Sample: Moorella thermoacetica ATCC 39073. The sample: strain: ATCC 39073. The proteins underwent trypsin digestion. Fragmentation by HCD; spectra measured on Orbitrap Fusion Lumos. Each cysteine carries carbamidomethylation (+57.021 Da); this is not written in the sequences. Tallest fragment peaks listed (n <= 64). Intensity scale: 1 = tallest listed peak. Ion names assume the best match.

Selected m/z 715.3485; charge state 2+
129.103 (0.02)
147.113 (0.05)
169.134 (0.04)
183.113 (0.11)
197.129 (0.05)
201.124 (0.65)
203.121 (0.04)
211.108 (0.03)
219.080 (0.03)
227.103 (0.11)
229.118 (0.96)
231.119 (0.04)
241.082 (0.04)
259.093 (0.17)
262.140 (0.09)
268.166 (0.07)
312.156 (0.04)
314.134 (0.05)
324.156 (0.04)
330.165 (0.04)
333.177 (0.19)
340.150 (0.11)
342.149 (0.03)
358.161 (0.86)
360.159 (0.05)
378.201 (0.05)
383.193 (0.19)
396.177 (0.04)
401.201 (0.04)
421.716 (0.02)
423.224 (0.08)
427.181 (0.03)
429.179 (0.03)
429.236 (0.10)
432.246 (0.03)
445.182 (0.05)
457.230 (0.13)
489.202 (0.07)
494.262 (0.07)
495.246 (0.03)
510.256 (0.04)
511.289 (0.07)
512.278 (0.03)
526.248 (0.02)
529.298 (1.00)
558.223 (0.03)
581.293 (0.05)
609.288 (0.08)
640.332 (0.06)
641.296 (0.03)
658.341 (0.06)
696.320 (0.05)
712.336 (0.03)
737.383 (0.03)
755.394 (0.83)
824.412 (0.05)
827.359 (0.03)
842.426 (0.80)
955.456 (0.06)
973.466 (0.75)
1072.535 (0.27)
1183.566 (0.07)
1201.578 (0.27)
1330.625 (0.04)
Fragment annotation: 147.113 = y1, 262.140 = y2, 333.177 = y3, 432.246 = y4, 529.298 = y5, 658.341 = y6, 755.394 = y7, 378.201 = y7 2+, 842.426 = y8, 421.716 = y8 2+, 973.466 = y9, 1072.535 = y10, 1201.578 = y11, 1330.625 = y12, 229.118 = b2, 358.161 = b3, 457.230 = b4, 129.103 = y1-H2O, 511.289 = y5-H2O, 640.332 = y6-H2O, 737.383 = y7-H2O, 824.412 = y8-H2O, 955.456 = y9-H2O, 1183.566 = y11-H2O, 211.108 = b2-H2O, 340.150 = b3-H2O, 201.124 = a2, 330.165 = a3, 429.236 = a4, 169.134 = internal PV-CO, 197.129 = internal PV, 203.121 = internal VM-CO, 219.080 = internal MS, 227.103 = internal PE, 231.119 = internal VM, 241.082 = internal EE-H2O, 259.093 = internal EE, 268.166 = internal PVA, 314.134 = internal SPE, 324.156 = internal PEP, 342.149 = internal EVM-H2O, 360.159 = internal EVM, 383.193 = internal PVAD, 423.224 = internal PEPV, 489.202 = internal EEVM, 494.262 = internal PEPVA, 609.288 = internal PEPVAD
Peptide call: VEEVMSPEPVADK
Reliability: 99%
Modifications: none
Mass error: +1.3 ppm
Matched intensity: 93%
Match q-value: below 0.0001
Observed mass: 1428.682 Da